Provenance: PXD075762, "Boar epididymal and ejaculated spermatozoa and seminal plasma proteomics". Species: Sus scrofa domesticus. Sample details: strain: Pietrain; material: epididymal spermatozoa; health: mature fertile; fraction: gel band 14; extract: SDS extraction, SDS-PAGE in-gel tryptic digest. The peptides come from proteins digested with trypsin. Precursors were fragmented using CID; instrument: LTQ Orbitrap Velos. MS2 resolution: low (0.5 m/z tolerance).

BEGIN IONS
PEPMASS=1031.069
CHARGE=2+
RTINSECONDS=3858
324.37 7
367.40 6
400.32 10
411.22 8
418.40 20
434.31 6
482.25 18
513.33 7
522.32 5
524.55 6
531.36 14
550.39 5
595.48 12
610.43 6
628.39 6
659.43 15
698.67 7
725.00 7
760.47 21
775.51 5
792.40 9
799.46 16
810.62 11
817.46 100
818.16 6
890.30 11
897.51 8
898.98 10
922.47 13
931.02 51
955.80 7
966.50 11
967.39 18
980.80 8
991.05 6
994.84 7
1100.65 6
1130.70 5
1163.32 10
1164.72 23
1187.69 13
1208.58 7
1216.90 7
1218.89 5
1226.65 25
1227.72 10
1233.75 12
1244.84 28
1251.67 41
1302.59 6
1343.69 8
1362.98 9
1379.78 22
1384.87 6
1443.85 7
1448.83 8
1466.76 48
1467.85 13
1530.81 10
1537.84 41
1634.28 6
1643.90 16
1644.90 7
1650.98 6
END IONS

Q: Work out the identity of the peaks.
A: 418.40: y(4) | 531.36: y(5) | 659.43: y(6) | 760.47: y(7) | 817.46: y(8) | 1164.72: y(11) | 1251.67: y(12) | 1379.78: y(13) | 1466.76: y(14) | 1537.84: y(15) | 1650.98: y(16) | 931.02: y(18)(2+) | 411.22: b(4) | 524.55: b(5) | 595.48: b(6) | 810.62: b(8) | 897.51: b(9) | 1244.84: b(12) | 1530.81: b(15) | 1643.90: b(16) | 400.32: y(4)-H2O | 513.33: y(5)-H2O | 799.46: y(8)-H2O | 1233.75: y(12)-H2O | 1448.83: y(14)-H2O | 725.00: y(14)-H2O(2+) | 792.40: b(8)-H2O | 1226.65: b(12)-H2O | 1384.87: b(14)-H2O | 1467.85: y(14) M+1 | 1644.90: b(16) M+1

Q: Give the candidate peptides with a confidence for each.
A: ISPLLASQSM[+15.9949]SIGTQIGTLK, 0.99

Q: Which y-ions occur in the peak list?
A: y4, y5, y6, y7, y8, y11, y12, y13, y14, y15, y16 and y18.

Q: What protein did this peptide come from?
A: Acrosin-binding protein (ACRBP, Q29016), residues 401 to 420; the same sequence is also encoded elsewhere (other genes: 1).

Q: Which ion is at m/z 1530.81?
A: That's b(15) at m/z 1530.81, in other words the first 15 residues (ISPLLASQSMSIGTQ), charge 1+.